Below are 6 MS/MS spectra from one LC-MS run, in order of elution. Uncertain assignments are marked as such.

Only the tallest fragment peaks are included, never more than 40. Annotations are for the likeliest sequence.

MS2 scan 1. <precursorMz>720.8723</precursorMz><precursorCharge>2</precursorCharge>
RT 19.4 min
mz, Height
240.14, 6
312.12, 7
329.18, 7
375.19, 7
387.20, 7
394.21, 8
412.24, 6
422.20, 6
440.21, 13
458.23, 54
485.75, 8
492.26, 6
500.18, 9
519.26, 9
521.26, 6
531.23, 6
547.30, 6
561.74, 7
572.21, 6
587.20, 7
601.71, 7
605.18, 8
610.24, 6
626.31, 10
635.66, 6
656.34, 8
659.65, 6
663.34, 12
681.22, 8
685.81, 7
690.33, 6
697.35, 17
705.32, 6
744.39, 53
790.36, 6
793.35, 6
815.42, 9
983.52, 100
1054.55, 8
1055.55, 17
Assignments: 744.39: y7, 815.42: y8, 983.52: y10, 492.26: y10(2+), 1054.55: y11, 458.23: b4, 626.31: b6, 697.35: b7, 519.26: y11-17(2+), 440.21: b4-18
Plausible peptides:
#1 K(+27.99)TEAPAAPAAQETK (prob. 15%)
#2 (+27.99)-KTEAPAAPAAQETK (prob. 10%)
#3 KT(+27.99)EAPAAPAAQETK (prob. 10%)

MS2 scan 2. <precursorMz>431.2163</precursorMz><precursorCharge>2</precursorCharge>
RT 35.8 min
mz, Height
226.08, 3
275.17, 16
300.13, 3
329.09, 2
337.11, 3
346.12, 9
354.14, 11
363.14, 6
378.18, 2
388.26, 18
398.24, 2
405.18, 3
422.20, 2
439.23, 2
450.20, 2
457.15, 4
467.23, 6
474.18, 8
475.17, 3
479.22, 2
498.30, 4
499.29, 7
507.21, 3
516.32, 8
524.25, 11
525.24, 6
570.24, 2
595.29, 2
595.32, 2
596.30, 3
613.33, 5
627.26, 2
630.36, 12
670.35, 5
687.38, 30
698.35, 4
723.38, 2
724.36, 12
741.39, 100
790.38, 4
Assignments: 275.17: y3, 388.26: y4, 516.32: y5, 630.36: y6, 687.38: y7, 346.12: b3, 474.18: b4, 499.29: y5-17, 613.33: y6-17, 670.35: y7-17, 329.09: b3-17, 457.15: b4-17, 570.24: b5-17, 627.26: b6-17, 300.13: internal GNQ
Plausible peptides:
#1 C(+71.04)GNQIGAK (prob. 99%)
Modified residues: propionamide on C1
Elemental formula: C34H60N12O12S
Matched intensity: 40%
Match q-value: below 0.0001

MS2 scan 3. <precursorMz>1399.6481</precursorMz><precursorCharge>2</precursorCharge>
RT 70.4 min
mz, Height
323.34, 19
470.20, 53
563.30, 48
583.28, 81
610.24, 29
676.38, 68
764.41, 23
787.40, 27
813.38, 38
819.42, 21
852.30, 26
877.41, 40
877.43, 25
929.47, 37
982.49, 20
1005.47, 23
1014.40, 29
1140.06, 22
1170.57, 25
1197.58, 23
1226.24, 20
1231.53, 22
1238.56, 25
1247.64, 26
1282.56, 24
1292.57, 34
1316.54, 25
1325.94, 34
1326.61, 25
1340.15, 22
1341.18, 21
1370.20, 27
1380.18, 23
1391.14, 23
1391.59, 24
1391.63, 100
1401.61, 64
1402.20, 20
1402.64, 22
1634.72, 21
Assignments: nothing assigned
Plausible peptides: no reliable match

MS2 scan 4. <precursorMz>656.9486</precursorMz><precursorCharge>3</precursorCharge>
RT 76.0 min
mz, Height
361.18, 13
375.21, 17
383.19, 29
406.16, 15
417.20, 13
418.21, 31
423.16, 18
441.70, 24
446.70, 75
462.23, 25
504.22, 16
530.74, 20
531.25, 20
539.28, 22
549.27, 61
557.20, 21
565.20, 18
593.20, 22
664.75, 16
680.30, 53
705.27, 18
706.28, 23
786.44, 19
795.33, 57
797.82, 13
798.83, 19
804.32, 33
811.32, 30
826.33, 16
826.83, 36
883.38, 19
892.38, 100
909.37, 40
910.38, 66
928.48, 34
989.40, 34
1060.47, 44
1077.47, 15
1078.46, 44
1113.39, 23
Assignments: 361.18: y3, 462.23: y4, 549.27: y5, 680.30: y6, 795.33: y7, 892.38: y8, 446.70: y8(2+), 1060.47: y10, 530.74: y10(2+), 797.82: y15(2+), 826.33: y16(2+), 375.21: b4, 909.37: b9, 1077.47: b11, 531.25: y5-18
Plausible peptides:
#1 GFIGPGIDVPAPDMSTGER plus an iron(III) ion in place of three protons (+52.911 Da), site not determined (prob. 90%)
Protein match: Glutamate dehydrogenase 1, mitochondrial (GLUD1, P00367)
Species: Homo sapiens

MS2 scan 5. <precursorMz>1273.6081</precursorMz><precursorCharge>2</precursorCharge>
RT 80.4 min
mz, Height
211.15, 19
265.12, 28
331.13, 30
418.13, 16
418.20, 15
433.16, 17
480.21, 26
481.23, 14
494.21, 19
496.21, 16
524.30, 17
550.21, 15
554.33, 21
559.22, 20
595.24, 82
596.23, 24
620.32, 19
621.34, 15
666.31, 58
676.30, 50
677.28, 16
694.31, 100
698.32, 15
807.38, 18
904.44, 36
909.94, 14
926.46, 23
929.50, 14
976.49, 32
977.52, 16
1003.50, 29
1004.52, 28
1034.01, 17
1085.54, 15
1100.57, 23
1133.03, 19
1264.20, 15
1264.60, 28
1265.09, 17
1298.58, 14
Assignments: 620.32: y5, 1298.58: y11, 926.46: y16(2+), 265.12: b2, 480.21: b4, 595.24: b5, 694.31: b6, 904.44: b8, 1003.50: b9, 676.30: b6-18, 677.28: b6-17, 666.31: a6, 1264.60: precursor-17(2+), 211.15: internal PL
Plausible peptides:
#1 TYNTDVPLVLMNSFNTDEDTKK selected as M+1 (prob. 65%)

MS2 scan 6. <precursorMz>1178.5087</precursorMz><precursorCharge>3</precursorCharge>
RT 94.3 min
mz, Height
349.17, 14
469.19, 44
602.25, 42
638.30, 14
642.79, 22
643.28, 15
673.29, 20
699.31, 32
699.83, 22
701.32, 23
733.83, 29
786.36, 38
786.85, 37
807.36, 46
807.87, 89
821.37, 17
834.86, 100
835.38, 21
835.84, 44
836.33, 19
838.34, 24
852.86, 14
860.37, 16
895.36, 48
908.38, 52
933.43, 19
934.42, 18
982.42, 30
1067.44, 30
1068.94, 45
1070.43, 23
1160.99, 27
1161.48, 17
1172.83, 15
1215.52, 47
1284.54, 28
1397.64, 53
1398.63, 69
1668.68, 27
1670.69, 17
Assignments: 349.17: y2, 838.34: y7, 895.36: y8, 1067.44: y10, 643.28: y12(2+), 1398.63: y26(2+), 1670.69: b15, 1172.83: precursor-17(3+)
Plausible peptides:
#1 QS(+79.97)FTGHVSDINAVSFFPNGYAFATGSDDATC(+71.04)R (prob. 20%)
#2 QSFT(+79.97)GHVSDINAVSFFPNGYAFATGSDDATC(+71.04)R (prob. 10%)
#3 QSFTGHVS(+79.97)DINAVSFFPNGYAFATGSDDATC(+71.04)R (prob. 10%)

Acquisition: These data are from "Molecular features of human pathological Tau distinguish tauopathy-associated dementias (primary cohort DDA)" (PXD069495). Derived from Homo sapiens. The sample: material: cerebral cortex; clinical group: chronic traumatic encephalopathy; extract: sarkosyl-insoluble fraction. The protein sample was treated with trypsin for digestion. The mass spectrometer used for acquisition was timsTOF Pro.